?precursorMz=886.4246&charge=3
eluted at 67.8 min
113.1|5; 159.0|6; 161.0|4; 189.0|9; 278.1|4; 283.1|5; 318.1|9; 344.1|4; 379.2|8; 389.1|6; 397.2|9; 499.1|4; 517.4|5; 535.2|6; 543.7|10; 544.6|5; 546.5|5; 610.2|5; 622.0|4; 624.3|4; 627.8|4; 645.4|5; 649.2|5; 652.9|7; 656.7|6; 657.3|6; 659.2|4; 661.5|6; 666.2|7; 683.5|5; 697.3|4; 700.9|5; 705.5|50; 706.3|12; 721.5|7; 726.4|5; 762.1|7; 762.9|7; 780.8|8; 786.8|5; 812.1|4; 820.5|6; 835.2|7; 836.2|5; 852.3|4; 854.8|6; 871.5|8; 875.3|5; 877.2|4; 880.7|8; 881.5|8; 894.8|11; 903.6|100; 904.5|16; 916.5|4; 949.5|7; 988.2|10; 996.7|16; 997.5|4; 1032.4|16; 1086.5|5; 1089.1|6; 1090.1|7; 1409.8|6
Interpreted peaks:
721.5: y6
820.5: y7
1086.5: y9
543.7: y9++
1409.8: y12
705.5: y12++
903.6: y16++
996.7: y17++
1032.4: y18++
1089.1: y19++
189.0: b2
318.1: b3
666.2: b6
852.3: b7
649.2: b6-NH3
161.0: a2
894.8: y16-H2O++ or y16-NH3++
880.7: precursor-H2O+++
159.0: imm. W
Putative IDs:
* GMEYNAWPGKNPPEHEVNLAFTR (0.99)
Monoisotopic mass: 2656.2493 Da
Mass error: +1.0 ppm
Explained intensity: 51%
Bond coverage: 10 of 22
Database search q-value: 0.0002
Residues whose order the peaks leave open: G1-M2, P8-N11, P12-E14, H15-E16, N18-R23

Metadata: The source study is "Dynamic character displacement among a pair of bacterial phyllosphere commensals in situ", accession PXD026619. Species listed for the study: Rhizobium sp. Leaf68 and Sphingomonas sp. Leaf257. Enzyme used for proteolysis: trypsin. Which instrument and fragmentation? Orbitrap Fusion and HCD. Fragment masses are of low resolution, good to about 0.5 m/z.